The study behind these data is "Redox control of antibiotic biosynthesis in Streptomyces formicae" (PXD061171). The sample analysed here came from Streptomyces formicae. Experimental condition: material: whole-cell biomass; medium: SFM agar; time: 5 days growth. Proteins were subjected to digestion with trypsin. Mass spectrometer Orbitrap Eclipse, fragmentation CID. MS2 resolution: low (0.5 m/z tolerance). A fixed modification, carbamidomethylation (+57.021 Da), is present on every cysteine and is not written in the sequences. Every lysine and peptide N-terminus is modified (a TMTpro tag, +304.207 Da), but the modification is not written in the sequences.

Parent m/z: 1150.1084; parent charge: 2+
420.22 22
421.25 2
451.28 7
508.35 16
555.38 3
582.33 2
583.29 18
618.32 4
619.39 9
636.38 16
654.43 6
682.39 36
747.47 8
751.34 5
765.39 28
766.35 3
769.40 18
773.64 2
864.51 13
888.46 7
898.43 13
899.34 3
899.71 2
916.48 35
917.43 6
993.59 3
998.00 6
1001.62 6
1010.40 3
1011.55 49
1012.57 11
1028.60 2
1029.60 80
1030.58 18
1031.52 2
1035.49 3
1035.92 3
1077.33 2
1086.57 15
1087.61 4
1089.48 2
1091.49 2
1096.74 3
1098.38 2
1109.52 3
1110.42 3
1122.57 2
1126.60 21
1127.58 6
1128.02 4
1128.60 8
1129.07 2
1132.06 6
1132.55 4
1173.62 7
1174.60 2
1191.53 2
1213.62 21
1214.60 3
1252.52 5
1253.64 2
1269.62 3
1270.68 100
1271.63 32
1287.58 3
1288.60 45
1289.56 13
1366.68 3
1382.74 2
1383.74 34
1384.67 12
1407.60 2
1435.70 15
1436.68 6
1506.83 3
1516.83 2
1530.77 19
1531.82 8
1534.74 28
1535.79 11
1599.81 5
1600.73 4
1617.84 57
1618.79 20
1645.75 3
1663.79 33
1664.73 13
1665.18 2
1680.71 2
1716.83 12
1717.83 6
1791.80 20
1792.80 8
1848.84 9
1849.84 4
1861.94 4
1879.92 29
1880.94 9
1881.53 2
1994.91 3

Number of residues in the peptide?
A total of 15 residues.

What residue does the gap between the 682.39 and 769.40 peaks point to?
The difference is 87.01, which corresponds to serine (S), residue mass 87.03.

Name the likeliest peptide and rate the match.
DYVSFIGSDFVEQGK
ID confidence: 99%

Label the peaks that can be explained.
| m/z | ion |
|---|---|
| 420.22 | b1 |
| 421.25 | b1+i |
| 451.28 | y1 |
| 508.35 | y2 |
| 555.38 | a2 |
| 583.29 | b2 |
| 618.32 | y3-H2O |
| 619.39 | y3-NH3 |
| 636.38 | y3 |
| 654.43 | a3 |
| 682.39 | b3 |
| 747.47 | y4-H2O |
| 751.34 | b4-H2O |
| 765.39 | y4 |
| 766.35 | y4+i |
| 769.40 | b4 |
| 864.51 | y5 |
| 888.46 | a5 |
| 898.43 | b5-H2O |
| 899.34 | b5-H2O+i |
| 916.48 | b5 |
| 917.43 | b5+i |
| 993.59 | y6-H2O |
| 1001.62 | a6 |
| 1011.55 | y6 |
| 1012.57 | y6+i |
| 1029.60 | b6 |
| 1030.58 | b6+i |
| 1086.57 | b7 |
| 1087.61 | b7+i |
| 1109.52 | y7-NH3 |
| 1126.60 | y7 |
| 1127.58 | y7+i |
| 1173.62 | b8 |
| 1174.60 | b8+i |
| 1213.62 | y8 |
| 1214.60 | y8+i |
| 1270.68 | y9 |
| 1271.63 | y9+i |
| 1288.60 | b9 |
| 1289.56 | b9+i |
| 1366.68 | y10-NH3 |
| 1383.74 | y10 |
| 1384.67 | y10+i |
| 1435.70 | b10 |
| 1436.68 | b10+i |
| 1506.83 | a11 |
| 1516.83 | b11-H2O |
| 1530.77 | y11 |
| 1531.82 | y11+i |
| 1534.74 | b11 |
| 1535.79 | b11+i |
| 1599.81 | y12-H2O |
| 1617.84 | y12 |
| 1618.79 | y12+i |
| 1645.75 | b12-H2O |
| 1663.79 | b12 |
| 1664.73 | b12+i |
| 1716.83 | y13 |
| 1717.83 | y13+i |
| 1791.80 | b13 |
| 1792.80 | b13+i |
| 1848.84 | b14 |
| 1849.84 | b14+i |
| 1861.94 | y14-H2O |
| 1879.92 | y14 |
| 1880.94 | y14+i |

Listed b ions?
b1, b2, b3, b4, b5, b6, b7, b8, b9, b10, b11, b12, b13 and b14.

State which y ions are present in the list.
y1, y2, y3, y4, y5, y6, y7, y8, y9, y10, y11, y12, y13 and y14.

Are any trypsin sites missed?
The peptide contains none.